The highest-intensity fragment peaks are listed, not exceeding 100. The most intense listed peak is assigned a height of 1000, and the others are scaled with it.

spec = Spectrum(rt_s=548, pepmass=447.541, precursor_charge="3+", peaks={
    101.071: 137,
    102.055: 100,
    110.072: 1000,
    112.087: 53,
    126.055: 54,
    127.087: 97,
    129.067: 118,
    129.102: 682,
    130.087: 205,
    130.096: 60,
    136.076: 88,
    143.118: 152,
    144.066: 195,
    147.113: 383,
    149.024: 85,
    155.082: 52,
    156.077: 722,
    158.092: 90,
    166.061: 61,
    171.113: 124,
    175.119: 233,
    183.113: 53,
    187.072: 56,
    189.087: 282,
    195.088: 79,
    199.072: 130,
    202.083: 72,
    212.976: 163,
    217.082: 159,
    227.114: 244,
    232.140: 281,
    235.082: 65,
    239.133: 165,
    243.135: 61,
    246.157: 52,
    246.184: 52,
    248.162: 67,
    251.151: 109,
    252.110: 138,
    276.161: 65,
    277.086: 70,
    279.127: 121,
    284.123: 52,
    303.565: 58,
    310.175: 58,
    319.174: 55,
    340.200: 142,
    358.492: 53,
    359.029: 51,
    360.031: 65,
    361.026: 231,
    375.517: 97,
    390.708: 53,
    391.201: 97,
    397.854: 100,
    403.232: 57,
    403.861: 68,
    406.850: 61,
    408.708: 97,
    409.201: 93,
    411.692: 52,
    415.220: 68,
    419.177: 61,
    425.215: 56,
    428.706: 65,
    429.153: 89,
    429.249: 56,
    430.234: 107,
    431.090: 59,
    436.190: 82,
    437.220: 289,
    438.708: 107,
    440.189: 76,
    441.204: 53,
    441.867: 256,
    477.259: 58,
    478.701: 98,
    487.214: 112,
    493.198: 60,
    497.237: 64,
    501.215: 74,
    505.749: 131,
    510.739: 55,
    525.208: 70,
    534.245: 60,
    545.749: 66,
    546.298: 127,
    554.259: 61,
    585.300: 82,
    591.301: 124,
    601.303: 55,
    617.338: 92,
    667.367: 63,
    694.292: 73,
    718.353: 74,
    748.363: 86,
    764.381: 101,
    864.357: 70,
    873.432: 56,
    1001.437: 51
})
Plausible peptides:
* DTNHGPQNHLAH [near certain, 99%]
Chemical formula: C55H81N21O19; Calculated mass: 1339.6018 Da; Matched intensity: 38%; Bond coverage: 10 of 11; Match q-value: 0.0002; Protein: 10-formyltetrahydrofolate dehydrogenase (ALDH1L1, E1BMG9); Species: Bos taurus; Precursor neutral mass: 1339.601 Da
Matched peaks:
ion	m/z
immonium Q	101.071
immonium H	110.072
y1	156.077
a2	189.087
b2-H2O	199.072
b2	217.082
y2	227.114
y4++	239.133
y3	340.200
y10+++	375.517
y7++	408.708
y11+++	409.201
y8-NH3++	428.706
y8++	437.220
parent-NH3+++	441.867
y4	477.259
y9-NH3++	497.237
b9++	501.215
y9++	505.749
b5	525.208
y10-NH3++	554.259
y5	591.301
b8	864.357
y8	873.432

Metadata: Taxon: Bos taurus. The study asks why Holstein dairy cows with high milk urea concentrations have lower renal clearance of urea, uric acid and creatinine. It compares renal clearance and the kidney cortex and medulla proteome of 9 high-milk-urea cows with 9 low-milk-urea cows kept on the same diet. Sample conditions: strain: German Holstein; material: kidney cortex and medulla; medium: total mixed ration, 15% crude protein. Proteins were digested with trypsin. Tandem mass spectra were obtained on Q Exactive HF.